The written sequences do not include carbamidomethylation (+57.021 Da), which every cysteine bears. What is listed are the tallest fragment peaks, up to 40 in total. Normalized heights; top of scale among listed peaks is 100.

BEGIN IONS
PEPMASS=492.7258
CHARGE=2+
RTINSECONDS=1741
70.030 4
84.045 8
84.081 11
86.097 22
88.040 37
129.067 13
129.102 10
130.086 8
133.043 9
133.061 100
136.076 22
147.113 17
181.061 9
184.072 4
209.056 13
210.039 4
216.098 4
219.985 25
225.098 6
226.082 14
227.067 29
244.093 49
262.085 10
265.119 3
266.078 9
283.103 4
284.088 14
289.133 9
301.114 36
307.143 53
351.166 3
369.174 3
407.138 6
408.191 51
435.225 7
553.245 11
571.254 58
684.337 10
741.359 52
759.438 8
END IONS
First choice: DQGIYTCK, 99%
Theoretical neutral mass: 983.4382 Da
Precursor error: -1.2 ppm
Share of listed intensity explained: 73%
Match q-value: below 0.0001
From protein: Titin (sls, Q9I7U4)
Protein's organism: Drosophila melanogaster
Measured neutral mass: 983.437 Da
Residues whose order the peaks leave open: D1-Q2
Ions assigned: {"imm(Q-NH3)": 84.045, "imm(K-NH3)": 84.081, "imm(L/I)": 86.097, "a1": 88.040, "y1-H2O": 129.102, "y1-NH3": 130.086, "imm(C(cam))": 133.043, "imm(Y)": 136.076, "y1": 147.113, "a2": 216.098, "b2-H2O": 226.082, "b2-NH3": 227.067, "b2": 244.093, "int. TC": 262.085, "int. YT": 265.119, "b3-H2O": 283.103, "b3-NH3": 284.088, "y2-H2O": 289.133, "b3": 301.114, "y2": 307.143, "y3": 408.191, "int. GIYT": 435.225, "y4-H2O": 553.245, "y4": 571.254, "y5": 684.337, "y6": 741.359}

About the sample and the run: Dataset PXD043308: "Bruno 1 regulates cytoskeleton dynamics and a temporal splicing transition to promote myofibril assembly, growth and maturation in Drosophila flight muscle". The biological source of the sample is Drosophila melanogaster. Sample details: material: flight muscle. Protease for the digest: trypsin. Precursors were fragmented using HCD; instrument: Q Exactive HF.